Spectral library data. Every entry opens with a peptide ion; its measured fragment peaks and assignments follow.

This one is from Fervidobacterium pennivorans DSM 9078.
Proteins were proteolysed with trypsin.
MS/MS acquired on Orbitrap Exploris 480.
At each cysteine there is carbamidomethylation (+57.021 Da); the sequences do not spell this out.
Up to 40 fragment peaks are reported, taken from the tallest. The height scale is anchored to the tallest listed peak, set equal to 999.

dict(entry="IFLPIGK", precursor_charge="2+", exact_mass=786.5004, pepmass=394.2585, masses=np.array([120.081, 129.103, 130.066, 130.086, 133.043, 134.045, 143.118, 147.113, 155.082, 157.134, 170.061, 175.119, 183.150, 185.130, 186.124, 199.181, 204.135, 211.145, 226.561, 231.150, 233.165, 247.130, 261.160, 268.166, 286.178, 317.219, 333.194, 358.213, 371.247, 389.256, 396.261, 401.203, 414.272, 432.244, 509.346, 525.319, 527.356, 543.330, 656.414, 674.425]), heights=np.array([645, 247, 82, 73, 64, 357, 44, 148, 120, 132, 54, 53, 330, 43, 91, 55, 493, 288, 102, 74, 758, 44, 411, 225, 48, 126, 44, 51, 77, 90, 82, 83, 999, 43, 87, 43, 395, 229, 52, 260]), label=["immonium F", "y1-H2O", "", "y1-NH3", "", "", "", "y1", "", "", "", "", "int(LP-CO)", "", "y2-H2O", "", "y2", "int(LP)", "", "", "a2", "", "b2", "int(PIG)", "", "y3", "", "int(FLP)", "", "", "y4-H2O", "", "y4", "", "", "", "y5", "", "", "y6"])
Confidence: 0.99

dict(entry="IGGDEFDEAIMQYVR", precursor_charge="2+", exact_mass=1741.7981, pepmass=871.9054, masses=np.array([120.081, 143.118, 159.077, 171.112, 175.119, 183.149, 201.124, 211.144, 226.548, 230.113, 240.134, 258.143, 298.176, 339.202, 343.161, 371.229, 437.250, 484.206, 565.310, 569.296, 696.351, 703.346, 723.338, 741.347, 746.411, 809.430, 854.425, 880.469, 958.472, 1007.525, 1009.513, 1014.512, 1014.998, 1095.560, 1124.537, 1143.078, 1181.589, 1194.601, 1271.605, 1629.721]), heights=np.array([953, 160, 189, 218, 258, 684, 228, 311, 999, 276, 253, 237, 181, 175, 168, 165, 189, 188, 160, 160, 621, 318, 193, 206, 208, 411, 332, 548, 206, 166, 432, 253, 253, 160, 709, 327, 298, 178, 516, 159]), label=["immonium F", "a2", "", "b2", "y1", "", "", "", "", "", "", "", "", "", "b4", "", "y3", "", "y4", "", "y5", "", "", "", "", "y6", "", "y7", "", "", "y8", "", "", "", "y9", "", "", "", "y10", "y14"])
Confidence: 0.99

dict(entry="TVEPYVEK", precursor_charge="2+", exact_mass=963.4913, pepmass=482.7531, masses=np.array([120.081, 128.107, 129.102, 130.086, 136.075, 143.118, 147.113, 173.109, 173.128, 175.119, 196.144, 197.129, 199.180, 201.087, 201.123, 204.134, 226.538, 226.570, 229.119, 235.145, 258.146, 261.123, 276.157, 282.116, 310.177, 344.161, 360.192, 375.224, 443.227, 473.745, 489.232, 531.281, 538.287, 596.280, 630.351, 635.339, 723.349, 737.388, 746.371, 764.380]), heights=np.array([348, 48, 269, 71, 335, 47, 118, 49, 999, 134, 59, 86, 58, 45, 271, 116, 171, 98, 53, 62, 68, 114, 99, 85, 56, 47, 48, 92, 65, 67, 47, 56, 69, 47, 43, 223, 63, 44, 170, 122]), label=["", "", "y1-H2O", "y1-NH3", "immonium Y", "", "y1", "", "a2", "", "", "", "", "", "b2", "", "", "", "int(VE)", "", "y2-H2O", "int(PY)", "y2", "", "", "", "int(PYV)", "y3", "", "prec-H2O 2+", "int(VEPY)", "", "y4", "", "", "y5", "", "", "y6-H2O", "y6"])
Confidence: 0.99

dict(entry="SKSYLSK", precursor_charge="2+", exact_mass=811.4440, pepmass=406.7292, masses=np.array([129.102, 130.087, 136.076, 147.113, 175.119, 183.150, 185.165, 201.124, 214.130, 216.135, 226.119, 226.560, 233.128, 234.144, 239.114, 245.077, 249.161, 251.103, 287.136, 299.218, 304.162, 306.156, 310.176, 327.213, 334.182, 343.186, 347.230, 356.212, 370.256, 388.192, 389.191, 403.230, 425.215, 442.241, 459.267, 514.260, 532.274, 570.334, 597.326, 647.299]), heights=np.array([999, 94, 121, 161, 243, 39, 75, 39, 39, 83, 129, 153, 58, 96, 58, 46, 42, 53, 42, 127, 109, 137, 54, 108, 102, 82, 43, 46, 67, 78, 41, 172, 47, 286, 86, 67, 160, 43, 161, 227]), label=["y1-H2O", "y1-NH3", "immonium Y", "y1", "", "", "", "", "", "b2", "", "", "", "y2", "", "", "", "", "", "", "", "", "", "", "", "", "y3", "", "", "", "", "", "", "", "", "", "", "", "y5", ""])
Confidence: 0.95